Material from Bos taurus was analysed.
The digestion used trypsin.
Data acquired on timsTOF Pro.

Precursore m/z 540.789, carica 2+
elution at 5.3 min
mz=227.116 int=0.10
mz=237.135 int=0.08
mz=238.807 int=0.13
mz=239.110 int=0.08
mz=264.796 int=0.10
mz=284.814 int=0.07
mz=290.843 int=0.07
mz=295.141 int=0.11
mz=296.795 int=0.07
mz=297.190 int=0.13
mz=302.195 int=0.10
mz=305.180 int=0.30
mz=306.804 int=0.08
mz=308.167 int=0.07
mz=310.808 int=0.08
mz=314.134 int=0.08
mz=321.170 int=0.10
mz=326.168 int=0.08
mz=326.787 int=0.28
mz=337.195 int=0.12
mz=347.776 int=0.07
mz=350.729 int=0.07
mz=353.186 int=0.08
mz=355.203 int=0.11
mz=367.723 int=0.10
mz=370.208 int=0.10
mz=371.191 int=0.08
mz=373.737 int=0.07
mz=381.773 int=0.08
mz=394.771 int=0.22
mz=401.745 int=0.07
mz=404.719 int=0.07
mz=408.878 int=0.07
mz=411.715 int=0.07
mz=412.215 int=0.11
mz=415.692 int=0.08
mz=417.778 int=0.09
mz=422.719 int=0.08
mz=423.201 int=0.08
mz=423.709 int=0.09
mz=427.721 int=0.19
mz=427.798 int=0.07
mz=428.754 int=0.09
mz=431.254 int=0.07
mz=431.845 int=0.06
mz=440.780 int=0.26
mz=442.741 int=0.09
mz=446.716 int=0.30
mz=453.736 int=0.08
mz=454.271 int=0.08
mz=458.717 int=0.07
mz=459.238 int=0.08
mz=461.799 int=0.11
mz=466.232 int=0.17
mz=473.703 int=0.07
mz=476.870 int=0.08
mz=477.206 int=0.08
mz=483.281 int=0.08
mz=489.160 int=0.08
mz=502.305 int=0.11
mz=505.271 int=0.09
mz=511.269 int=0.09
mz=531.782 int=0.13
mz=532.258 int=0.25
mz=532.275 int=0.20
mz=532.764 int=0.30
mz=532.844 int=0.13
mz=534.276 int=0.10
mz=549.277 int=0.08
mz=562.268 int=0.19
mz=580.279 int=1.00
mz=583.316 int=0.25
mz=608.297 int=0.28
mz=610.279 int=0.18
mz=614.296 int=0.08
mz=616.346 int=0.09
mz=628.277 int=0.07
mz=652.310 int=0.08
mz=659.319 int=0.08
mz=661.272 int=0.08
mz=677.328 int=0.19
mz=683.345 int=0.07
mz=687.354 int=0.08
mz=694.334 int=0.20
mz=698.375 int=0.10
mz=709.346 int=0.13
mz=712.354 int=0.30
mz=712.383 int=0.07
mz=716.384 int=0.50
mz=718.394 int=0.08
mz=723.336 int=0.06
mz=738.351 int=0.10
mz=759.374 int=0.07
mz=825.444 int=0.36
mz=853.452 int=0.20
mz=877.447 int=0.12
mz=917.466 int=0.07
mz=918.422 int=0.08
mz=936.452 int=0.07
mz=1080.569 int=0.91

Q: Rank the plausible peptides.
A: {"AGVHTNPVTGK": "99%"}

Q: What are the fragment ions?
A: 580.279: b6; 1080.569: precursor; 716.384: y7; 305.180: y3; 853.452: y8; 532.275: precursor-NH3 2+; 677.328: b7; 562.268: b6-H2O; 466.232: b5; 531.782: precursor-H2O 2+; 877.447: b9; 412.215: TNPV internal; 698.375: y7-H2O; 505.271: y10 2+; 483.281: y5-H2O; 659.319: b7-H2O; 759.374: b8-NH3

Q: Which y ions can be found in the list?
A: y3, y7, y8 and y10.

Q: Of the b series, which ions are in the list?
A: b5, b6, b7 and b9.

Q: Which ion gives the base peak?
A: m/z 580.279 is identified as b6, representing the first 6 residues (AGVHTN), charge 1+.